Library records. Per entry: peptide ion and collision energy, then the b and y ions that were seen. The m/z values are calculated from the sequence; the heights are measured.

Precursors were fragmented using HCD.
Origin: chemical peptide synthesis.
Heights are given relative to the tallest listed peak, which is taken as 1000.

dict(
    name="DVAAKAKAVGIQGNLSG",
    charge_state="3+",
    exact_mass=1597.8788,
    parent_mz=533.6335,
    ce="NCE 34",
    peaks=[(163.071,1000,"y2"),(215.103,644,"b2"),(276.155,29,"y3"),(286.140,409,"b3"),(357.177,155,"b4"),(378.224,6,"b8(2+)"),(427.758,8,"b9(2+)"),(456.269,23,"b10(2+)"),(485.272,38,"b5"),(512.811,40,"b11(2+)"),(522.296,10,"y11(2+)"),(556.309,99,"b6"),(575.278,6,"y6"),(576.840,93,"b12(2+)"),(605.351,83,"b13(2+)"),(662.373,516,"b14(2+)"),(684.404,48,"b7"),(692.899,13,"y15(2+)"),(718.915,100,"b15(2+)"),(755.441,37,"b8"),(854.509,54,"b9"),(911.531,19,"b10"),(1024.615,55,"b11"),(1152.674,8,"b12")]
)

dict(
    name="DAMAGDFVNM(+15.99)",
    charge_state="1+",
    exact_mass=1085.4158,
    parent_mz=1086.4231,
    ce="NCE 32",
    peaks=[(166.053,249,"y1"),(187.071,152,"b2"),(280.096,1000,"y2"),(318.112,659,"b3"),(379.165,158,"y3"),(389.149,328,"b4"),(446.170,151,"b5"),(526.233,47,"y4"),(561.197,417,"b6"),(708.266,257,"b7"),(769.319,26,"y7"),(807.334,54,"b8")]
)

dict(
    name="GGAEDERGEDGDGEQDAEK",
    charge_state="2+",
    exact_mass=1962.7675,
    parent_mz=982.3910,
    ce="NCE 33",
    peaks=[(147.113,330,"y1"),(186.087,44,"b3"),(276.155,300,"y2"),(315.130,117,"b4"),(347.193,643,"y3"),(430.157,30,"b5"),(462.219,335,"y4"),(590.278,197,"y5"),(623.234,25,"b13(2+)"),(687.756,42,"b14(2+)"),(703.295,94,"y13(2+)"),(715.301,167,"b7"),(719.321,44,"y6"),(767.816,570,"y14(2+)"),(772.322,30,"b8"),(776.342,591,"y7"),(809.298,186,"b16(2+)"),(825.330,129,"y15(2+)"),(844.817,40,"b17(2+)"),(901.365,224,"b9"),(909.338,38,"b18(2+)"),(925.370,31,"y17(2+)"),(948.391,580,"y9"),(1016.392,1000,"b10"),(1063.417,112,"y10"),(1073.413,89,"b11"),(1188.440,714,"b12"),(1245.461,83,"b13"),(1249.481,91,"y12"),(1374.504,272,"b14"),(1502.563,90,"b15"),(1617.590,220,"b16")]
)

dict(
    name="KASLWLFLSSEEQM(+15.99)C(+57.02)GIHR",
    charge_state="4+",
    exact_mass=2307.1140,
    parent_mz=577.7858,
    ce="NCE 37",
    peaks=[(175.119,1000,"y1"),(200.139,122,"b2"),(293.671,119,"b5(2+)"),(312.178,669,"y2"),(400.255,291,"b4"),(425.262,110,"y3"),(482.283,415,"y4"),(586.335,596,"b5"),(631.766,200,"y10(2+)"),(642.314,667,"y5"),(675.282,317,"y11(2+)"),(699.419,961,"b6"),(731.824,194,"y12(2+)"),(789.349,253,"y6"),(846.487,604,"b7"),(917.408,222,"y7"),(1046.451,195,"y8"),(1175.493,133,"y9")]
)

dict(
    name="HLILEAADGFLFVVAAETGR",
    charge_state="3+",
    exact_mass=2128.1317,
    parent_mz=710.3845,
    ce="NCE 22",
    peaks=[(175.119,57,"y1"),(232.140,74,"y2"),(333.188,141,"y3"),(352.190,48,"y7(2+)"),(460.745,107,"b9(2+)"),(462.231,268,"y4"),(533.268,673,"y5"),(534.280,355,"b10(2+)"),(590.822,568,"b11(2+)"),(604.305,734,"y6"),(664.356,699,"b12(2+)"),(677.398,50,"b6"),(691.359,140,"y13(2+)"),(703.373,1000,"y7"),(713.890,717,"b13(2+)"),(748.435,59,"b7"),(763.424,338,"b14(2+)"),(798.943,168,"b15(2+)"),(802.442,479,"y8"),(834.461,110,"b16(2+)"),(863.462,55,"b8"),(920.484,271,"b9"),(949.507,470,"b18(2+)"),(949.510,470,"y9"),(1062.594,106,"y10"),(1067.552,334,"b10"),(1180.636,389,"b11"),(1327.704,160,"b12")]
)

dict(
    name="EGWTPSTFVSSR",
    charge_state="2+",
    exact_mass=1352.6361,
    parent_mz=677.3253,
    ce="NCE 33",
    peaks=[(175.119,90,"y1"),(187.071,13,"b2"),(349.183,69,"y3"),(373.151,68,"b3"),(440.730,87,"y8(2+)"),(448.251,44,"y4"),(474.198,77,"b4"),(491.254,17,"y9(2+)"),(595.320,63,"y5"),(696.367,86,"y6"),(783.400,108,"y7"),(880.452,1000,"y8"),(981.500,173,"y9"),(1005.468,72,"b9"),(1092.500,345,"b10")]
)

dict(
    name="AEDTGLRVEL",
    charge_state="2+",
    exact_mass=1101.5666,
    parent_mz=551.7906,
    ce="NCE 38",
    peaks=[(132.102,135,"y1"),(201.087,553,"b2"),(261.145,10,"y2"),(316.114,140,"b3"),(360.213,10,"y3"),(394.237,5,"y7(2+)"),(417.162,22,"b4"),(474.183,9,"b5"),(516.314,217,"y4"),(587.267,6,"b6"),(629.398,165,"y5"),(686.420,686,"y6"),(743.368,149,"b7"),(787.467,791,"y7"),(842.437,18,"b8"),(902.494,1000,"y8"),(971.479,35,"b9"),(1031.537,67,"y9")]
)

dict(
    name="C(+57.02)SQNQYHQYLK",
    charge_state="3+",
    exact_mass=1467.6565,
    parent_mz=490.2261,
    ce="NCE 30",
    peaks=[(147.113,1000,"y1"),(212.134,417,"y3(2+)"),(248.070,348,"b2"),(260.197,401,"y2"),(276.163,78,"y4(2+)"),(344.692,127,"y5(2+)"),(423.260,101,"y3"),(426.224,119,"y6(2+)"),(523.709,240,"b8(2+)"),(547.275,653,"y8(2+)"),(551.319,220,"y4"),(611.304,124,"y9(2+)"),(654.820,392,"y10(2+)"),(688.378,567,"y5"),(851.441,319,"y6"),(979.500,104,"y7"),(1093.542,85,"y8")]
)

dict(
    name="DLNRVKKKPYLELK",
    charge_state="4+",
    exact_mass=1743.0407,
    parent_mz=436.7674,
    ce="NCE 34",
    peaks=[(147.113,862,"y1"),(229.118,167,"b2"),(250.135,54,"b4(2+)"),(251.665,26,"y4(2+)"),(260.197,869,"y2"),(328.210,20,"b8(3+)"),(360.561,26,"b9(3+)"),(381.723,487,"y6(2+)"),(382.913,17,"y9(3+)"),(389.239,243,"y3"),(414.915,207,"b10(3+)"),(427.764,61,"b7(2+)"),(445.771,96,"y7(2+)"),(452.610,281,"b11(3+)"),(467.970,57,"y11(3+)"),(491.811,160,"b8(2+)"),(495.624,417,"b12(3+)"),(499.262,196,"b4"),(502.324,400,"y4"),(505.984,1000,"y12(3+)"),(509.818,98,"y8(2+)"),(533.319,100,"b13(3+)"),(540.338,61,"b9(2+)"),(543.679,229,"y13(3+)"),(573.866,84,"y9(2+)"),(598.331,90,"b5"),(621.870,173,"b10(2+)"),(623.400,24,"y10(2+)"),(665.387,188,"y5"),(678.411,136,"b11(2+)"),(726.426,92,"b6"),(742.933,323,"b12(2+)"),(762.440,494,"y6"),(854.521,58,"b7"),(890.535,52,"y7"),(982.616,26,"b8")]
)

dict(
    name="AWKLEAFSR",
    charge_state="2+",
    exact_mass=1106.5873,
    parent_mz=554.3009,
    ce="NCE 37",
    peaks=[(175.119,124,"y1"),(258.124,178,"b2"),(262.151,41,"y2"),(386.219,11,"b3"),(409.219,66,"y3"),(425.743,182,"y7(2+)"),(480.257,349,"y4"),(499.303,77,"b4"),(518.782,20,"y8(2+)"),(609.299,595,"y5"),(628.345,10,"b5"),(699.382,3,"b6"),(722.383,1000,"y6"),(850.478,514,"y7"),(1036.557,10,"y8")]
)

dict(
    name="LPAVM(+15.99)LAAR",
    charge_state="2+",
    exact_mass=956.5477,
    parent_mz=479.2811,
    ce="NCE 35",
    peaks=[(175.119,243,"y1"),(211.144,204,"b2"),(246.156,56,"y2"),(282.181,71,"b3"),(289.160,18,"y5(2+)"),(317.193,67,"y3"),(338.694,32,"y6(2+)"),(422.739,1000,"y8(2+)"),(430.277,121,"y4"),(528.285,33,"b5"),(577.313,211,"y5"),(676.381,199,"y6"),(747.418,285,"y7"),(844.471,112,"y8")]
)

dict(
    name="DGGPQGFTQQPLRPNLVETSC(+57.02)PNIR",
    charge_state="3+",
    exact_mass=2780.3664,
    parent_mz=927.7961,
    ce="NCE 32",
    peaks=[(173.056,34,"b2"),(175.119,115,"y1"),(230.077,37,"b3"),(288.203,17,"y2"),(327.130,65,"b4"),(455.188,68,"b5"),(499.299,58,"y4"),(512.210,60,"b6"),(746.361,73,"y6"),(778.404,180,"y13(2+)"),(834.946,39,"y14(2+)"),(847.409,158,"y7"),(883.473,924,"y15(2+)"),(888.385,18,"b9"),(903.468,18,"b17(2+)"),(947.502,279,"y16(2+)"),(976.452,183,"y8"),(1011.531,320,"y17(2+)"),(1062.055,781,"y18(2+)"),(1075.520,79,"y9"),(1135.589,356,"y19(2+)"),(1164.100,1000,"y20(2+)"),(1228.129,173,"y21(2+)"),(1276.656,39,"y22(2+)"),(1382.681,41,"b13"),(1399.700,182,"y12")]
)

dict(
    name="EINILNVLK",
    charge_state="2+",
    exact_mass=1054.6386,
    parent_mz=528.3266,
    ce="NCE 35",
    peaks=[(147.113,324,"y1"),(243.134,192,"b2"),(260.197,272,"y2"),(357.177,135,"b3"),(359.265,125,"y3"),(473.308,319,"y4"),(586.392,1000,"y5"),(699.476,293,"y6"),(813.519,618,"y7")]
)